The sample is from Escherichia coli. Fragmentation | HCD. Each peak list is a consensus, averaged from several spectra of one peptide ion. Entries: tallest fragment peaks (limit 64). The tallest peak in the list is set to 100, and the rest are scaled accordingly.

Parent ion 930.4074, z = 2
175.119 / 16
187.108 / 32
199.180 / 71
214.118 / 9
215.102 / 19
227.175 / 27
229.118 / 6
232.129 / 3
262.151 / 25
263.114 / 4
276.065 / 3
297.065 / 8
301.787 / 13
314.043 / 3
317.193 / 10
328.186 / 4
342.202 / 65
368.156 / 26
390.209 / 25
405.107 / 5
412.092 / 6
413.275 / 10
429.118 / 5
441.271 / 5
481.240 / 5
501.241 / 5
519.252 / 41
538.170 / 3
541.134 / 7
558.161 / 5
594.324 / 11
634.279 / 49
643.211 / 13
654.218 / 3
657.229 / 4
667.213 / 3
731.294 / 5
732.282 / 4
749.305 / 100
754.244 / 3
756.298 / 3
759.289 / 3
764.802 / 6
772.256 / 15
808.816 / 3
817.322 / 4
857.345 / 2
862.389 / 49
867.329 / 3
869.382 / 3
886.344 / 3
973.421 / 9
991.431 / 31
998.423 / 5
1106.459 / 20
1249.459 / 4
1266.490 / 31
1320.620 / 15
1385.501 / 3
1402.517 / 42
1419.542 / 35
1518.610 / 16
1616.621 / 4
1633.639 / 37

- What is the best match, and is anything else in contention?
  LIDVH[Oxidation]C[Carbamidomethyl]DEIDDEQSR, 99%

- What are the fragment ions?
  y1 at 175.12; internal DV-CO at 187.11; a2 at 199.18; internal DV at 215.10; b2 at 227.18; internal ID at 229.12; y2 at 262.15; internal C[Carbamidomethyl]D at 276.07; internal IDV at 328.19; b3 at 342.20; internal DVH[Oxidation] at 368.16; y3 at 390.21; internal C[Carbamidomethyl]DE at 405.11; a4 at 413.28; internal H[Oxidation]C[Carbamidomethyl]D at 429.12; b4 at 441.27; internal IDVH[Oxidation] at 481.24; y4-H2O at 501.24; y4 at 519.25; internal H[Oxidation]C[Carbamidomethyl]DE at 558.16; b5 at 594.32; y5 at 634.28; y6-H2O at 731.29; y6-NH3 at 732.28; y6 at 749.31; y13-NH3^2+ at 808.82; y13^2+ at 817.32; y7 at 862.39; b7 at 869.38; y8-H2O at 973.42; y8 at 991.43; b8 at 998.42; y9 at 1106.46; y10-NH3 at 1249.46; y10 at 1266.49; y11-NH3 at 1402.52; y11 at 1419.54; y12 at 1518.61; y13-NH3 at 1616.62; y13 at 1633.64

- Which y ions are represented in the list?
  y1, y2, y3, y4, y5, y6, y7, y8, y9, y10, y11, y12 and y13.

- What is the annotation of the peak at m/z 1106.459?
  That peak, m/z 1106.459, is y9: the last 9 residues (DEIDDEQSR), charge 1+.